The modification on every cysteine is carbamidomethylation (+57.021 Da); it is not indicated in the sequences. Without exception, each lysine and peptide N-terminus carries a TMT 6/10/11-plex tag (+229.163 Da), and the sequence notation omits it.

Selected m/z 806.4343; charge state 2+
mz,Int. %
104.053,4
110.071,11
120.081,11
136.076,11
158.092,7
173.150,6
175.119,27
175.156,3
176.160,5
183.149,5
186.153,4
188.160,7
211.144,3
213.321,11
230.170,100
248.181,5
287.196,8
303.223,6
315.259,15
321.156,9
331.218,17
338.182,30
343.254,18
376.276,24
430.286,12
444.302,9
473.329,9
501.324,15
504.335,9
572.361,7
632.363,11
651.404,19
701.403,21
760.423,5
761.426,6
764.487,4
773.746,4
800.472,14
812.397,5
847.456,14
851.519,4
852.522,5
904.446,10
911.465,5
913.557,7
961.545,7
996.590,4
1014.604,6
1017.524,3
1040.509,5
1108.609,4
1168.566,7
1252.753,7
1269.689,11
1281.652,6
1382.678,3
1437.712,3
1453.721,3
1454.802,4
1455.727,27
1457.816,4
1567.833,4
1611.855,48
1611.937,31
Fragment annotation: 175.119 y(1) +R, 338.182 y(2) +Y, 812.397 y(6), 911.465 y(7) +V, 1040.509 y(8) +E, 1168.566 y(9) +Q, 1281.652 y(10) +L, 331.218 b(1) +T, 444.302 b(2) +L, 572.361 b(3) +Q, 701.403 b(4) +E, 800.472 b(5) +V, 913.557 b(6) +L, 1014.604 b(7) +T, 158.092 y(1)-NH3, 321.156 y(2)-NH3, 996.590 b(7)-H2O, 303.223 a(1), 1611.855 prec, 104.053 immonium M, 136.076 immonium Y, 230.170 cleaved tag
Proposed peptide: TLQEVLTMEYR
How sure: 0.99
PTMs: only the fixed ones | Elemental formula: C68[13C]4H119N16[15N]O22S | Calculated monoisotopic mass: 1610.8541 Da | Share of listed intensity explained: 49% | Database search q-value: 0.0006 | From protein: 3-hydroxyisobutyryl-CoA hydrolase, mitochondrial (HIBCH, Q6NVY1) | Residues: 321-331 | Neutral mass: 1610.854 Da | Order not fixed by the main ion series: M8-E9

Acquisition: Sample: Homo sapiens. Cleaved with trypsin. The data come from Q Exactive HF-X. Peaks come from MaxQuant's processed lists, in which most multiply charged fragments are given as 1+.